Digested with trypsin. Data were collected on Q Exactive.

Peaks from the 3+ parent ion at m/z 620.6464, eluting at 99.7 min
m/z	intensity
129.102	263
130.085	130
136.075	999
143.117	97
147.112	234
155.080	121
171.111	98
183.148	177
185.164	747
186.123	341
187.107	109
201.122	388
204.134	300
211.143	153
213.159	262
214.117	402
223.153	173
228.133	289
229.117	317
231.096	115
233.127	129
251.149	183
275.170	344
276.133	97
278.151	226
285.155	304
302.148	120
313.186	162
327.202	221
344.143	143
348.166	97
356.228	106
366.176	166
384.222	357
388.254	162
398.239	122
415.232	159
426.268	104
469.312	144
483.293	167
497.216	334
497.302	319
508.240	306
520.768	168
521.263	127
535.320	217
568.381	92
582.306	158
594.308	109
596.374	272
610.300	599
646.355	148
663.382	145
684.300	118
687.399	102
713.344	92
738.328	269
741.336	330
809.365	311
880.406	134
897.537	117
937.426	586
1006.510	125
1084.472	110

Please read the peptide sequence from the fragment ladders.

Precursor m/z 620.6464, charge 3+, neutral mass 1858.917 Da.

y series, read from the C-terminus, starting from water plus a proton (19.018):
y1 147.112: +128.094 = K
y2 204.134: +57.022 = G
y3 275.170: +71.036 = A
y4 388.254: +113.084 = L/I
y5 535.320: +147.066 = F
y6 663.382: +128.062 = Q
y? 1006.510: +343.128 = a stretch of undetermined residues
What is left from the last y ion to MH+: 853.41 = a stretch of undetermined residues

From the N-terminus, the b series, with one proton (1.007) as its origin:
b2 251.149: +250.142 = tentatively H + L/I, order unknown
b3 366.176: +115.027 = D
b4 497.216: +131.040 = M
b5 610.300: +113.084 = L/I
b6 741.336: +131.036 = M
b? 1084.472: +343.136 = a stretch of undetermined residues

Given the precursor mass, the b ion at 741.336 and the y ion at 1006.510 break bonds that are 113.09 apart: L/I
Given the precursor mass, the b ion at 1084.472 and the y ion at 1006.510 break bonds that are 230.05 apart: a gap consistent with D + D
Given the precursor mass, the b ion at 1084.472 and the y ion at 663.382 break bonds that are 113.08 apart: L/I

That gives [250.142 Da]DMLML[230.05 Da]LQFLAGK; these steps do not settle the rest. I and L are not distinguished.

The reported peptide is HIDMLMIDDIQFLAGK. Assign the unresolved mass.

The gap of 250.142 is HI, calculated 250.143.
The gap of 230.05 is DD, calculated 230.054.
Whole peptide: calculated 1858.932 Da, measured 1858.917.

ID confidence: very strong
Ion assignments:
* 129.102 = y1-18
* 130.085 = y1-17
* 147.112 = y1
* 186.123 = y2-18
* 187.107 = y2-17
* 204.134 = y2
* 223.153 = a2
* 251.149 = b2
* 275.170 = y3
* 344.143 = internal IDD
* 348.166 = b3-18
* 366.176 = b3
* 388.254 = y4
* 497.216 = b4
* 535.320 = y5
* 582.306 = a5
* 610.300 = b5
* 646.355 = y6-17
* 663.382 = y6
* 713.344 = a6
* 741.336 = b6
* 1006.510 = y9
* 1084.472 = b9
Looks chimeric with: IVGGVAVINVGAATETEMK, charge 3, m/z 620.33; its peaks: b2 213.159, y2 278.151, b4 327.202, b5 426.268, b6 497.302, y4 508.240, b7 596.374, y6 738.328, y7 809.365, y8 880.406, y9 937.426